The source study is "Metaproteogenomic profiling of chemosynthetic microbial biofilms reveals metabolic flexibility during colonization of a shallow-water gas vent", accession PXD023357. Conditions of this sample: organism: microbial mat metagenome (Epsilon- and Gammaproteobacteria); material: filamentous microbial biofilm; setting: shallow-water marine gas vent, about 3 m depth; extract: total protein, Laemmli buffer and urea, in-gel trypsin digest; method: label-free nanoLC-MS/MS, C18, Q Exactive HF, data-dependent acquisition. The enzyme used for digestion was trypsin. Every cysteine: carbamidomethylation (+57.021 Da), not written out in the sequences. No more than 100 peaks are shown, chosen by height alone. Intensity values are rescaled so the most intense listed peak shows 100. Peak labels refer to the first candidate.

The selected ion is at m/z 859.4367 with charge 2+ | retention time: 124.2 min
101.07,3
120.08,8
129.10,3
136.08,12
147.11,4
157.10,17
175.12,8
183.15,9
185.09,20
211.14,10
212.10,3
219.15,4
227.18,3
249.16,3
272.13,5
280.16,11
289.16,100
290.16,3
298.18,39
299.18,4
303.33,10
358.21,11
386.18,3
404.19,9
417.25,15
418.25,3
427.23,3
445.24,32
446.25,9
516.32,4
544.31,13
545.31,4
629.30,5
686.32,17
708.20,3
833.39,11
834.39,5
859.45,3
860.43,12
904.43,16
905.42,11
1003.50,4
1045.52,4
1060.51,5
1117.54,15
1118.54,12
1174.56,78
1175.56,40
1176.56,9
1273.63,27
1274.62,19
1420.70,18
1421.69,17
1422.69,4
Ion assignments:
- 101.07: imm. Q
- 120.08: imm. F
- 157.10: a2
- 175.12: y1
- 183.15: int PI-CO
- 185.09: b2
- 211.14: int PI
- 272.13: y2-NH3
- 280.16: b3-H2O
- 289.16: y2
- 290.16: y2 isotope
- 298.18: b3
- 299.18: b3 isotope
- 358.21: int PIF
- 386.18: y3-H2O
- 404.19: y3
- 417.25: a4
- 418.25: a4 isotope
- 427.23: b4-H2O
- 445.24: b4
- 446.25: b4 isotope
- 516.32: a5
- 544.31: b5
- 545.31: b5 isotope
- 629.30: y5
- 686.32: y6
- 833.39: y7
- 904.43: y8
- 905.42: y8 isotope
- 1003.50: y9
- 1060.51: y10
- 1117.54: y11
- 1118.54: y11 isotope
- 1174.56: y12
- 1175.56: y12 isotope
- 1176.56: y12 2nd isotope
- 1273.63: y13
- 1274.62: y13 isotope
- 1420.70: y14
Candidate: SPIFVGGGVAFGPQN[Deamidated]NR
Conf.: 98%
Bond coverage: 14 of 16
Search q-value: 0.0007
Precursor neutral mass: 1716.859 Da